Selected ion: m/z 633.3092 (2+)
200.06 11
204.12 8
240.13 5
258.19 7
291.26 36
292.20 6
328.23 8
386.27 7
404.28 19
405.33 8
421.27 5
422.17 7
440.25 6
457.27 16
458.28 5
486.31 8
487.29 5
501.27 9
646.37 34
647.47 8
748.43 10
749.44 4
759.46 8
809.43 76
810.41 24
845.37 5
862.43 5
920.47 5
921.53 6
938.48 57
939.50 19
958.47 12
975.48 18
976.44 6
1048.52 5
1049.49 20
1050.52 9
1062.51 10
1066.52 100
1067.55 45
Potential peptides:
#1 AQQEYQNLSGK: 0.99
Precursor mass error: -0.7 ppm
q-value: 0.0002
Protein's organism: Bdellovibrio bacteriovorus
Precursor neutral mass: 1264.604 Da
Order taken from the database: A1-Q2, G10-K11
Labelled peaks: b(2) at 200.06, y(2) at 204.12, y(3) at 291.26, b(3) at 328.23, y(4)-H2O at 386.27, y(4) at 404.28, b(4)-NH3 at 440.25, b(4) at 457.27, b(4) M+1 at 458.28, y(5)-NH3 at 501.27, y(6) at 646.37, y(6) M+1 at 647.47, b(6) at 748.43, b(6) M+1 at 749.44, y(7) at 809.43, y(7) M+1 at 810.41, b(7)-NH3 at 845.37, b(7) at 862.43, y(8)-H2O at 920.47, y(8)-NH3 at 921.53, y(8) at 938.48, y(8) M+1 at 939.50, b(8)-NH3 at 958.47, b(8) at 975.48, b(8) M+1 at 976.44, y(9)-H2O at 1048.52, y(9)-NH3 at 1049.49, y(9)-NH3 M+1 at 1050.52, b(9) at 1062.51, y(9) at 1066.52, y(9) M+1 at 1067.55

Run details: The sample: organism: Bdellovibrio bacteriovorus; material: cells; extract: sucrose gradient top fraction (soluble cytosolic proteins); method: LTQ Orbitrap Velos, CID, 120 min stepped gradient. Proteolysis: trypsin. Fragmentation: CID. Expect fragment mass errors of up to 0.5 m/z.